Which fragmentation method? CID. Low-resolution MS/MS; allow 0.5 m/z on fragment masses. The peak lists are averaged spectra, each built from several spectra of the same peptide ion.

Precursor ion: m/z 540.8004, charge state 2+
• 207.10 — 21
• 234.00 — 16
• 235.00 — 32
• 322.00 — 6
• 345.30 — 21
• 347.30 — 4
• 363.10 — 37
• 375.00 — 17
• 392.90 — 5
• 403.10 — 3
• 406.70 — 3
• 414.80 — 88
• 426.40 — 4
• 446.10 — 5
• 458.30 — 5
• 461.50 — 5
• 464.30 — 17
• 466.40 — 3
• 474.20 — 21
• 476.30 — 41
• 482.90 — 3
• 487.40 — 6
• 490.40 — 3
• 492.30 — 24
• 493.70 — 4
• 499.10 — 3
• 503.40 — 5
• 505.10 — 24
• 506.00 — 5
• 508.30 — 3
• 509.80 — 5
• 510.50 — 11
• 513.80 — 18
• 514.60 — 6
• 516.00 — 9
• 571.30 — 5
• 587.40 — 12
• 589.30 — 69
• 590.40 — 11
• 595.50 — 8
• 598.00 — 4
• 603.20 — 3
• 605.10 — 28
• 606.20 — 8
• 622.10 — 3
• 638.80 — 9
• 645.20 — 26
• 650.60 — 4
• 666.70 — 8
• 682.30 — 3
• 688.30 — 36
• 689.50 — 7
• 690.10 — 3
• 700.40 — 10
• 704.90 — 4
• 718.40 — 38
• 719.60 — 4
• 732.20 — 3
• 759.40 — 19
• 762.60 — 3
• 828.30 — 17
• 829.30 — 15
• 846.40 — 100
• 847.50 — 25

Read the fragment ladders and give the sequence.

A precursor at m/z 540.8004 with charge 2+ means a neutral mass of 1079.586 Da.

Stepping through the y ions from the C-terminus, beginning from water plus a proton (19.018):
y2 234.00: +214.98 = a gap consistent with K/Q + S, or N + T
y3 363.10: +129.10 = E
y4 476.30: +113.20 = L/I
y5 589.30: +113.00 = L/I
y6 688.30: +99.00 = V
y7 759.40: +71.10 = A
y8 846.40: +87.00 = S
From the last y ion up to MH+: 234.19 = a stretch that the mass alone does not identify

Take a proton (1.007) as the start and read the b series from the N-terminus:
b 235.00: +233.99 = a stretch that the mass alone does not identify
b 322.00: +87.00 = S
b 492.30: +170.30 = a gap consistent with A + V, or G + L/I
b 605.10: +112.80 = L/I
b 718.40: +113.30 = L/I
Step from the final b ion to the whole peptide (MH+ - H2O): 344.18 = a stretch that the mass alone does not identify

Combined: <233.99>SAVLLE<214.98>. These steps give only the mass of each gap. L stands for leucine or isoleucine, which have the same mass.

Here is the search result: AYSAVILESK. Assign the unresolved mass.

AY weighs 234.100, for the gap of 233.99.
SK weighs 215.127, for the gap of 214.98.
Peptide mass: 1079.586 Da (calculated).

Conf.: 0.99
Labelled peaks: {"y2 +SK": 234.00, "y3 +E": 363.10, "y4 +L": 476.30, "y5 +I": 589.30, "y6 +V": 688.30, "y7 +A": 759.40, "y8 +S": 846.40, "b2 +AY": 235.00, "b3 +S": 322.00, "b5 +AV": 492.30, "b6 +I": 605.10, "b7 +L": 718.40, "y5-H2O": 571.30, "b4-H2O": 375.00, "b5-H2O": 474.20, "b6-H2O": 587.40, "b7-H2O": 700.40, "a2": 207.10, "y5 isotope": 590.40, "b6 isotope": 606.20, "b7 isotope": 719.60}